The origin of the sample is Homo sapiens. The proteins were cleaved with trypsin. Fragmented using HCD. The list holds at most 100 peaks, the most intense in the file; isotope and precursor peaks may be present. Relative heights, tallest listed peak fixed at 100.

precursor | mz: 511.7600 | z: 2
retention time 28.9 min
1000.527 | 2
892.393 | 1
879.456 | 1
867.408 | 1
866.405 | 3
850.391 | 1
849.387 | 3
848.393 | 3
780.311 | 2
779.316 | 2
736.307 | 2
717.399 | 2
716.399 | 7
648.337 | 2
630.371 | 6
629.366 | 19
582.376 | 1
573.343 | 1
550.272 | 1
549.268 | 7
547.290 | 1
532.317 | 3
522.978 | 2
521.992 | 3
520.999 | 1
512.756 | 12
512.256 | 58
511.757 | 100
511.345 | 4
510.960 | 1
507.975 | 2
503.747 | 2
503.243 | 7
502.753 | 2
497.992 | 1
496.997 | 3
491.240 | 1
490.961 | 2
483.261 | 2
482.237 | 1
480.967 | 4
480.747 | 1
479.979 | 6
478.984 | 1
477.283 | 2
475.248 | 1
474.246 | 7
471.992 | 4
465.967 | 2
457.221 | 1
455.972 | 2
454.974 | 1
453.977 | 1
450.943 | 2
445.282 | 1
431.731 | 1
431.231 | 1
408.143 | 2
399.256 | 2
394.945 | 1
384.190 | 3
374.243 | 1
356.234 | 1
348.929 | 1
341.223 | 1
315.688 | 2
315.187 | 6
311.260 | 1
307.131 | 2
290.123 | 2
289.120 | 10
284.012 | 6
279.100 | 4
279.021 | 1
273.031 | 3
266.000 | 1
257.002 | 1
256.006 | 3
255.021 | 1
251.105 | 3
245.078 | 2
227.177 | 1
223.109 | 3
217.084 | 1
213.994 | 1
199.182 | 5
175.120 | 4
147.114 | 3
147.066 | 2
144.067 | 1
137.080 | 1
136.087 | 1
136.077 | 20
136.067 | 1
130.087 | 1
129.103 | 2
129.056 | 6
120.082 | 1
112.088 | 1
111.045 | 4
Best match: (+42.01)-TYSPSAQVK 0.90
Mods: acetylation on the N-terminus
Elemental formula: C45H71N11O16
Calculated mass: 1021.5080 Da
Intensity explained: 23%
Cleavages seen: 7 of 8
From protein: Ras and Rab interactor 1 (RIN1, Q13671)
Location: 505-513
Protein's organism: Homo sapiens
Order not fixed by the main ion series: Q7-V8
Fragment ions:
mz,ion
129.103,y1-H2O+
130.087,y1-NH3+
136.077,immonium Y
137.080,immonium Y iso1
144.067,b1+
147.114,y1+
289.120,b2-H2O+
290.123,b2-H2O+ iso1
307.131,b2+
315.187,y6++
315.688,y6++ iso1
356.234,y3-H2O+
374.243,y3+
384.190,int(PSAQ)
431.231,y8-H2O++
445.282,y4+
483.261,int(PSAQV)
532.317,y5+
629.366,y6+
630.371,y6+ iso1
716.399,y7+
717.399,y7+ iso1
879.456,y8+